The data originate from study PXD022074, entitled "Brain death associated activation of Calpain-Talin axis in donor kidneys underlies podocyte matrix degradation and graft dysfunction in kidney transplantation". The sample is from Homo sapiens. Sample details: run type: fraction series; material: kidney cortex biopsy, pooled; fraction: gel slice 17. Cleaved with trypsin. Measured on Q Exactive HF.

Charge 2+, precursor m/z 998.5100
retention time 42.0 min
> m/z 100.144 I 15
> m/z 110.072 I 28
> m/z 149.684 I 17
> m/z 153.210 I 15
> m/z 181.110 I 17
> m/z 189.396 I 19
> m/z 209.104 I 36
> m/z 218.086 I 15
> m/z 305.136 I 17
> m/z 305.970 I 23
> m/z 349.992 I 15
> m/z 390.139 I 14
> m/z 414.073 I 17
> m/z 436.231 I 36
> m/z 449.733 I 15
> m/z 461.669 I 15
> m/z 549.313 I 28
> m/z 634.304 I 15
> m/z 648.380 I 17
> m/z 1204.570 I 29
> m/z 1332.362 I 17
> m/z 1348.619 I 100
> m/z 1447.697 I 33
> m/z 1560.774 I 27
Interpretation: HANLLVGSPSALSDQTTER
Confidence: strong
Not ruled out: none
Elemental formula: C83H138N26O31
Monoisotopic mass: 1995.0021 Da
Error: +1.7 ppm
Share of listed intensity explained: 66%
Bonds covered: 6 of 18
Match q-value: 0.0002
Protein's organism: Homo sapiens
Measured neutral mass: 1995.005 Da
Order taken from the database: H1-A2, N3-L4, G7-S8, P9-D14, Q15-R19
Assigned peaks:
| m/z | ion |
|---|---|
| 110.072 | immonium H |
| 181.110 | a_2 |
| 209.104 | b_2 |
| 305.136 | b_3-H2O |
| 436.231 | b_4 |
| 549.313 | b_5 |
| 634.304 | y_5 |
| 648.380 | b_6 |
| 1204.570 | y_11 |
| 1348.619 | y_13 |
| 1447.697 | y_14 |
| 1560.774 | y_15 |